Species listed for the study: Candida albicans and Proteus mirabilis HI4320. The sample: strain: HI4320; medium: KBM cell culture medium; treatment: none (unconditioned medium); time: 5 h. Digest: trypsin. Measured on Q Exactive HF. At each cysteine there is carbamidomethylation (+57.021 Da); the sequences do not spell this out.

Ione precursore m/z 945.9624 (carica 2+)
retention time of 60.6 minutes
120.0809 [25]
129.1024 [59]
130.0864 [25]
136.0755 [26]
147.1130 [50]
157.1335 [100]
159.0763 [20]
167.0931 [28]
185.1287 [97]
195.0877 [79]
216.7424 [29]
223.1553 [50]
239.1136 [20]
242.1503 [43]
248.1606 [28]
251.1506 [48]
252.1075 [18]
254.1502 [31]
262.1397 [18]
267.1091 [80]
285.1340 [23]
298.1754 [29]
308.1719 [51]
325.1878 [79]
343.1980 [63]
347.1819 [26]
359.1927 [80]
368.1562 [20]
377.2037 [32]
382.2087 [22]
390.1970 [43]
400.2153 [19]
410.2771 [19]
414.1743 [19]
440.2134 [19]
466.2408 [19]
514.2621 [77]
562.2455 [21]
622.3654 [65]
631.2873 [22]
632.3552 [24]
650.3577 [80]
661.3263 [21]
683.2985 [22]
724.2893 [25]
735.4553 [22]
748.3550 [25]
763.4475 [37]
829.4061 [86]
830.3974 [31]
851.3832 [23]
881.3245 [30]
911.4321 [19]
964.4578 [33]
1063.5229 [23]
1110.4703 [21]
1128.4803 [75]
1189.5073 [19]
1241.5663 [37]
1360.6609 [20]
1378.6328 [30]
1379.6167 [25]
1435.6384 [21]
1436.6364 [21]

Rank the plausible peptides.
ALGTIGHIGCYSFHETK 99%

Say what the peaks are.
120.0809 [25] [Imm-F]
129.1024 [59] [y1-H2O]
130.0864 [25] [y1-NH3]
136.0755 [26] [Imm-Y]
147.1130 [50] [y1]
157.1335 [100] [a2]
159.0763 [20] [internal-GT]
167.0931 [28] [internal-GH-CO]
185.1287 [97] [b2]
195.0877 [79] [internal-GH]
216.7424 [29] [?]
223.1553 [50] [internal-HI-CO]
239.1136 [20] [internal-HE-CO]
242.1503 [43] [b3]
248.1606 [28] [y2]
251.1506 [48] [internal-HI]
252.1075 [18] [?]
254.1502 [31] [?]
262.1397 [18] [?]
267.1091 [80] [internal-HE]
285.1340 [23] [internal-FH]
298.1754 [29] [?]
308.1719 [51] [internal-IGH]
325.1878 [79] [b4-H2O]
343.1980 [63] [b4]
347.1819 [26] [?]
359.1927 [80] [y3-H2O]
368.1562 [20] [internal-HET]
377.2037 [32] [y3]
382.2087 [22] [?]
390.1970 [43] [?]
400.2153 [19] [?]
410.2771 [19] [?]
414.1743 [19] [internal-FHE]
440.2134 [19] [?]
466.2408 [19] [?]
514.2621 [77] [y4]
562.2455 [21] [?]
622.3654 [65] [a7]
631.2873 [22] [?]
632.3552 [24] [b7-H2O]
650.3577 [80] [b7]
661.3263 [21] [y5]
683.2985 [22] [?]
724.2893 [25] [?]
735.4553 [22] [a8]
748.3550 [25] [?]
763.4475 [37] [b8]
829.4061 [86] [?]
830.3974 [31] [?]
851.3832 [23] [?]
881.3245 [30] [?]
911.4321 [19] [y7]
964.4578 [33] [?]
1063.5229 [23] [?]
1110.4703 [21] [y9-H2O]
1128.4803 [75] [y9]
1189.5073 [19] [?]
1241.5663 [37] [y10]
1360.6609 [20] [?]
1378.6328 [30] [y11]
1379.6167 [25] [?]
1435.6384 [21] [y12]
1436.6364 [21] [y12 isotope]